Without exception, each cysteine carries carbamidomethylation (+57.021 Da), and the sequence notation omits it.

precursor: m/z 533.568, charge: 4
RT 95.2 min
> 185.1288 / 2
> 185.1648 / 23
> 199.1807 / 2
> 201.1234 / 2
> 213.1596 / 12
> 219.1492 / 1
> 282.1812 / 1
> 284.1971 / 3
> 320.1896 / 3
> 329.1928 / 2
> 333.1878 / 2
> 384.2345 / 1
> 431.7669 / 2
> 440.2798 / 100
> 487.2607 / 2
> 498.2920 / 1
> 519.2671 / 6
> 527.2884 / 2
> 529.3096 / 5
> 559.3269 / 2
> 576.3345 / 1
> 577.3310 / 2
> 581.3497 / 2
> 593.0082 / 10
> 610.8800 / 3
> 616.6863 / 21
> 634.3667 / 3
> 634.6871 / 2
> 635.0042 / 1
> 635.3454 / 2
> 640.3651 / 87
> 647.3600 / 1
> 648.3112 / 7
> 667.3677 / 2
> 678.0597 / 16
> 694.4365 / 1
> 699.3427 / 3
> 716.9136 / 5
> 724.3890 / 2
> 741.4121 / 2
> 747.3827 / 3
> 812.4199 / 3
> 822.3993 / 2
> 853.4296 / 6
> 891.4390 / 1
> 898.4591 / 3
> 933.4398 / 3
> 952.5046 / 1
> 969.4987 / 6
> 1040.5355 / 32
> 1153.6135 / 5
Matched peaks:
329.1928  y3 +PGR
440.2798  y8++
610.8800  y11++ +LID
716.9136  y13++ +PD
559.3269  y15+++ +SR
593.0082  y16+++ +T
616.6863  y17+++ +A
640.3651  y18+++ +A
678.0597  y19+++ +L
213.1596  b2 +VL
284.1971  b3 +A
581.3497  y5-NH3
694.4365  y6-NH3
431.7669  y8-NH3++
185.1648  a2
529.3096  p-NH3++++
185.1288  LA internal
282.1812  PAL internal
Proposed peptide: VLAATSRPDLIDPALLRPGR
P(correct): 90%
Other possibilities: none close
Molecular formula: C94H163N29O27; Explained intensity: 72%; Bonds covered: 9 of 19; Species: Homo sapiens; Precursor neutral mass: 2130.243 Da; Order not shown by the fragments: S6-R7, P8-D9, L10-D12, P13-R17, P18-R20

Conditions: The sample analysed here came from Homo sapiens. Sample details: run type: fraction series; material: cell lysate tryptic digest; method: 2D SCX-RP UHPLC-MS/MS, long gradients; fraction: SCX 500 mM salt step. Fragmentation mode: HCD.